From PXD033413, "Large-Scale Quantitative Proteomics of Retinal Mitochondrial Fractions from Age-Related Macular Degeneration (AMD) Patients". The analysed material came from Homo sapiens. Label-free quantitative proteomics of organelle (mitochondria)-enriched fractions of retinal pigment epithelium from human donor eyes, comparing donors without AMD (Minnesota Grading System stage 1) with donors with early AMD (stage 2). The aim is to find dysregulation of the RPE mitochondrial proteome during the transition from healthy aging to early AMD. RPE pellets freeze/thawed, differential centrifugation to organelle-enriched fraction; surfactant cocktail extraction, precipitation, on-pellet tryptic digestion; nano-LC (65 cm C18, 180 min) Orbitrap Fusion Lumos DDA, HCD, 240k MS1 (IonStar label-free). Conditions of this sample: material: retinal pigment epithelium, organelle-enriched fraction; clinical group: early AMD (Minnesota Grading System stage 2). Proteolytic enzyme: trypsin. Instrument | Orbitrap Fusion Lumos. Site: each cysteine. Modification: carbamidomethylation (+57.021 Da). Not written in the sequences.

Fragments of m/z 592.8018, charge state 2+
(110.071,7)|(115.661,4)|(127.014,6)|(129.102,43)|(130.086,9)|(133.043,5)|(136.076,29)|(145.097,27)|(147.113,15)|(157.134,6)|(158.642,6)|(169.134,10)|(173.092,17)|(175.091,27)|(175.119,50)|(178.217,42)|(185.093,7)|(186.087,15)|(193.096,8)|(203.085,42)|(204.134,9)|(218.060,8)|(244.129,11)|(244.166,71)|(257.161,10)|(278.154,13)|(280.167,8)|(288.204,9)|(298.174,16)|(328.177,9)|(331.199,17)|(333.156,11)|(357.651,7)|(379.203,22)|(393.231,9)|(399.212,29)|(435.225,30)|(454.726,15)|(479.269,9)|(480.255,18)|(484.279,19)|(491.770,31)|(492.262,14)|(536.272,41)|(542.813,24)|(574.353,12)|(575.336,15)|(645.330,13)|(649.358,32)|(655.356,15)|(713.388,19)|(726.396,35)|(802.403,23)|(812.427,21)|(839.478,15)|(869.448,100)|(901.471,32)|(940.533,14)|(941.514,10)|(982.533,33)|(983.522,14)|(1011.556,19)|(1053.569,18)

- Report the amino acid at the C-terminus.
  That is arginine (R).

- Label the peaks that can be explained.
  175.12 is y1+ | 399.21 is y3+ | 536.27 is y4+ | 649.36 is y5+ | 812.43 is y6+ | 869.45 is y7+ | 435.23 is y7++ | 982.53 is y8+ | 491.77 is y8++ | 1053.57 is y9+ | 203.09 is b2+ | 175.09 is a2+ | 110.07 is H immonium | 136.08 is Y immonium

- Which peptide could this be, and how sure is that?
  MAIGYLHSHR
Confidence: secure, 99%
Other contenders: none found
Probably mixed in: TAATLATHELR/2 at m/z 592.32, with 173.09 is b2+ | 244.13 is b3+ | 288.20 is y2+ | 655.36 is y5+ | 726.40 is y6+ | 839.48 is y7+ | 940.53 is y8+